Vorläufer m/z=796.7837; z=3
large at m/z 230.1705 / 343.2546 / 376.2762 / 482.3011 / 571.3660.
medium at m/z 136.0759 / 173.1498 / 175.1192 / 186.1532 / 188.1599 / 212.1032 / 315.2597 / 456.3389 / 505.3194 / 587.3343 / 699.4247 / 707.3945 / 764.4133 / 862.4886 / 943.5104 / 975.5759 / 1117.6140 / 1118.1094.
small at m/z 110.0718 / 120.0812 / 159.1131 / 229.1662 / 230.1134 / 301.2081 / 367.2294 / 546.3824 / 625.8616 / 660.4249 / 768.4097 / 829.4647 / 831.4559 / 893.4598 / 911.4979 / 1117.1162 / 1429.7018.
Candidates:
  [TMT6plex]-ILDQYLYK[TMT6plex]EGW[Oxidation]EK[TMT6plex]: moderate, 75%
Precursor neutral mass: 2387.329 Da
Peak assignments: 136.0759 imm. Y | 230.1705 intact tag | 315.2597 a1 | 343.2546 b1 | 376.2762 y1 | 456.3389 b2 | 505.3194 y2 | 571.3660 b3 | 625.8616 y6++ | 699.4247 b4 | 707.3945 y3 | 764.4133 y4 | 862.4886 b5 | 893.4598 y5 | 975.5759 b6

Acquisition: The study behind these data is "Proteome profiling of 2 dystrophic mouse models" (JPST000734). Taxonomy: Mus musculus. Recorded for this sample: strain: C57BL/6 background; material: tibialis anterior muscle; health: mixed: healthy and Duchenne muscular dystrophy models; time: 16 weeks of age; multiplexed genotypes: wild type, mdx, mdx52 (3 mice each); fraction: IEF fraction 66. The peptides come from proteins digested with trypsin. Fragmentation by HCD; spectra measured on Q Exactive.